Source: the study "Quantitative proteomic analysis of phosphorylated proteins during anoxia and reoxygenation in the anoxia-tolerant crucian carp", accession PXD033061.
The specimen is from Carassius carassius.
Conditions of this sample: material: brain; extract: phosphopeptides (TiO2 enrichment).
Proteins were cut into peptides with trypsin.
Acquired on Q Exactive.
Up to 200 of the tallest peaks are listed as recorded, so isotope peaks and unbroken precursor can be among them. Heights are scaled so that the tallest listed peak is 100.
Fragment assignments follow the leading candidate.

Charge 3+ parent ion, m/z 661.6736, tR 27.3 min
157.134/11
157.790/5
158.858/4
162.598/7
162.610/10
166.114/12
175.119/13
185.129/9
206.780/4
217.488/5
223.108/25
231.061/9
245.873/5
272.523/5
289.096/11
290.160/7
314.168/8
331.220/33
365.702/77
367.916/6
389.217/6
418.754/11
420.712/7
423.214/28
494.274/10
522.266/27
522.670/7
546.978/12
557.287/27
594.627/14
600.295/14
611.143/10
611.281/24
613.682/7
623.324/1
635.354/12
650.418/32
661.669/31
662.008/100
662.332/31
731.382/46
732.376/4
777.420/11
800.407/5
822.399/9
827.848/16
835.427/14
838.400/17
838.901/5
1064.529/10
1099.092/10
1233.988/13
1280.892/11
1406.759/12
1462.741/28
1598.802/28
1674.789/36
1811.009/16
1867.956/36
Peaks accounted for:
| m/z | ion |
|---|---|
| 175.119 | y1 |
| 331.220 | y2 |
| 166.114 | y2^2 |
| 365.702 | y6^2 |
| 423.214 | y7^2 |
| 731.382 | y12^2 |
| 1598.802 | y13 |
| 835.427 | y14^2 |
| 557.287 | y14^3 |
| 600.295 | y15^3 |
| 185.129 | b2 |
| 314.168 | b3 |
| 522.266 | b5 |
| 635.354 | b6 |
| 157.134 | a2 |
| 494.274 | a5 |
| 661.669 | prec^3 |
| 231.061 | internal-DD |
| 389.217 | internal-KPY |
Proposed peptide: ALEAHLKPYDDGVQDRR [firm]
PTMs: none; Molecular formula: C85H135N27O28; Mass error: +1.0 ppm; Bonds covered: 9 of 16; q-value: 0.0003